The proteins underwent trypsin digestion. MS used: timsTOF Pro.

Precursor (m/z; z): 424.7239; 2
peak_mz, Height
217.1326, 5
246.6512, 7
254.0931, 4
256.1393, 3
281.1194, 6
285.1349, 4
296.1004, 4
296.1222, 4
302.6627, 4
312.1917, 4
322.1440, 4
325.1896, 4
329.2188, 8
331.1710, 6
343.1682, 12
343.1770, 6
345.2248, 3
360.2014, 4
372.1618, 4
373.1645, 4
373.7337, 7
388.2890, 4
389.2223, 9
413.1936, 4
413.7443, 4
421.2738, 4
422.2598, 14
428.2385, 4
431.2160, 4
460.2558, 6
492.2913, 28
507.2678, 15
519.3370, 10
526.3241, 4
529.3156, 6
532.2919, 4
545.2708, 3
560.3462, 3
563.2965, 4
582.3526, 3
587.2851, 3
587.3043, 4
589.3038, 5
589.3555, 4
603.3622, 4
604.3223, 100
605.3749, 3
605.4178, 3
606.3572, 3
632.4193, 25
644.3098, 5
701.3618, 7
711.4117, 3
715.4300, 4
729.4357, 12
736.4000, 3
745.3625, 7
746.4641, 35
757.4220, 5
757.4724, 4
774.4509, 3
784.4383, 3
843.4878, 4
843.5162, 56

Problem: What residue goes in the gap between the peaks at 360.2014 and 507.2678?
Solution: Gap: 147.0664 | Match: phenylalanine (F) | Residue mass: 147.0684

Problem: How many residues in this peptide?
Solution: The peptide is 7 residues long.

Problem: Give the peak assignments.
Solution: y3 +NAR at 360.2014; y4 +F at 507.2678; y5 +P at 604.3223; y5(2+) at 302.6627; y6 +P at 701.3618; y3-17 at 343.1682; y5-17 at 587.2851; a2 at 217.1326

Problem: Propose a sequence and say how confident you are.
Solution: FPPFNAR, 0.95

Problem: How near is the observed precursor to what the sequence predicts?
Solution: A theoretical m/z of 424.7243 puts the error at -1.0 ppm.

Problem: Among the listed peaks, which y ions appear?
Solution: y3, y4, y5 and y6.

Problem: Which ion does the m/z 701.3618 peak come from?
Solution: m/z 701.3618 is due to y6, that is, the last 6 residues (PPFNAR), charge 1+.

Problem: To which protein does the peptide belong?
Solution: Polyphosphate kinase (ppk1, A0A0H3C7E3), residues 339 to 345.